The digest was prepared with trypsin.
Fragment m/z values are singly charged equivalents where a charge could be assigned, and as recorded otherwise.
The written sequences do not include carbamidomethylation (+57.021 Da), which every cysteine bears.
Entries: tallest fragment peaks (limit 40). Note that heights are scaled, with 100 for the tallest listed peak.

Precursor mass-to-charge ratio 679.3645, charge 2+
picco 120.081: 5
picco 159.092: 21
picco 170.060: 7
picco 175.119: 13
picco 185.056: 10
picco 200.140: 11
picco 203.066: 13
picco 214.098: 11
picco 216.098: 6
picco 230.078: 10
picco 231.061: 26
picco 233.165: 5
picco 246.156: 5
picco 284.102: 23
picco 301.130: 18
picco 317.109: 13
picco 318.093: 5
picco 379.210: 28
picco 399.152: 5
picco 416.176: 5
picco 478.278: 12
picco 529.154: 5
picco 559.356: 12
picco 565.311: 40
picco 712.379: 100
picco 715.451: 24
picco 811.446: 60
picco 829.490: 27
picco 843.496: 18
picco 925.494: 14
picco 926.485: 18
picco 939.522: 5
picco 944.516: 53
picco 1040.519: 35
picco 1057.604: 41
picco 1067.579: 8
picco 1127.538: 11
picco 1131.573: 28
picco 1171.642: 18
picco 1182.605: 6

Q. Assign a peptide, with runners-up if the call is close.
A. WNLN[Deamidated]NGVTLVAR
Estimated confidence: 95%

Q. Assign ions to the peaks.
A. immonium W = 159.092, y1 = 175.119, y2 = 246.156, b2-NH3 = 284.102, b2 = 301.130, y5 = 559.356, y7 = 715.451, y8 = 829.490, y9 = 944.516, y10 = 1057.604, y11 = 1171.642